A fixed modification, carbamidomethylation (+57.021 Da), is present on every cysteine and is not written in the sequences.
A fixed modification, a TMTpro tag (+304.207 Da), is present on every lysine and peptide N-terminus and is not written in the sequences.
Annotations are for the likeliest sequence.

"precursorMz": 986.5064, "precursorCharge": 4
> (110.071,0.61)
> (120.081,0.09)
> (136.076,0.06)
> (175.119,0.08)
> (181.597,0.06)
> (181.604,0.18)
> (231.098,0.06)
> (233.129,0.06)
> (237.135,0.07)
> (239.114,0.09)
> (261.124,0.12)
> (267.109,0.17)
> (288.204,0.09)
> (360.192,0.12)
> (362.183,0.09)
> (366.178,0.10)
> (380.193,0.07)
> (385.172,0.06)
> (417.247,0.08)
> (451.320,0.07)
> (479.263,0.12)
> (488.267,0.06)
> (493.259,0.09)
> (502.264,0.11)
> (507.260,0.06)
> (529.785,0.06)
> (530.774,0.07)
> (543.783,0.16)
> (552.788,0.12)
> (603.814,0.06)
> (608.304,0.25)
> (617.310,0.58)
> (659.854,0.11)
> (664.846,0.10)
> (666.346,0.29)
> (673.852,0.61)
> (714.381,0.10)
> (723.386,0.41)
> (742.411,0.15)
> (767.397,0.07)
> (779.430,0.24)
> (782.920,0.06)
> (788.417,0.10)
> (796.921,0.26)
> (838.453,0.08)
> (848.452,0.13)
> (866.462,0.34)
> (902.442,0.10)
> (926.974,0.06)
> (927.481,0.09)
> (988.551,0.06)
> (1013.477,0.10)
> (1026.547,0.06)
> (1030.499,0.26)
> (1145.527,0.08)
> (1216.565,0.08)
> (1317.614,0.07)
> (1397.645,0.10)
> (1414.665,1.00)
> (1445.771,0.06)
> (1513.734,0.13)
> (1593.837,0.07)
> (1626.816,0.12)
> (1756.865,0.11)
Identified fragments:
| m/z | ion |
|---|---|
| 175.119 | y(1)+ +R |
| 288.204 | y(2)+ +L |
| 417.247 | y(3)+ +E |
| 742.411 | y(6)+ +PVE |
| 902.442 | y(7)+ +C |
| 1030.499 | y(8)+ +Q |
| 1145.527 | y(9)+ +D |
| 1216.565 | y(10)+ +A |
| 1317.614 | y(11)+ +T |
| 1414.665 | y(12)+ +P |
| 1513.734 | y(13)+ +V |
| 1626.816 | y(14)+ +L |
| 666.346 | b(3)+ +TME |
| 779.430 | b(4)+ +L |
| 866.462 | b(5)+ +S |
| 502.264 | b(6)++ +H |
| 552.788 | b(7)++ +T |
| 617.310 | b(8)++ +E |
| 673.852 | b(9)++ +L |
| 1445.771 | b(10)+ +V |
| 723.386 | b(10)++ |
| 796.921 | b(11)++ +F |
| 926.974 | b(13)++ +PY |
| 1013.477 | y(8)-NH3+ |
| 1397.645 | y(12)-NH3+ |
| 848.452 | b(5)-H2O+ |
| 493.259 | b(6)-H2O++ |
| 543.783 | b(7)-H2O++ |
| 608.304 | b(8)-H2O++ |
| 664.846 | b(9)-H2O++ |
| 714.381 | b(10)-H2O++ |
| 231.098 | internal TE |
| 233.129 | internal PY-CO |
| 237.135 | internal VH |
| 239.114 | internal HT |
| 261.124 | internal PY |
| 267.109 | internal HE |
| 360.192 | internal PYV |
| 362.183 | internal HEL-H2O |
| 366.178 | internal VHE |
| 380.193 | internal HEL |
| 385.172 | internal PTAD |
| 479.263 | internal VHEL |
| 507.260 | internal VFPY |
| 110.071 | H immonium |
| 120.081 | F immonium |
| 136.076 | Y immonium |
| 927.481 | b(13)++ isotope |
Possible identities:
1) TMELSHTELVFPYVVHELVPTADQCPVEELR	99%
Precursor error: +2.5 ppm | Bonds covered: 22 of 30 | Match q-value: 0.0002 | From protein: Zinc phosphodiesterase ELAC protein 1 (Elac1, Q8VEB6) | Observed mass: 3941.996 Da

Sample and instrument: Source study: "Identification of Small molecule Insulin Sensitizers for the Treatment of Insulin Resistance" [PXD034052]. Organism(s): Mus musculus. Sample details: multiplex: pooled TMTpro-16plex channels of mixed experimental conditions. Digestion protease: trypsin. Acquired on Orbitrap Eclipse with HCD.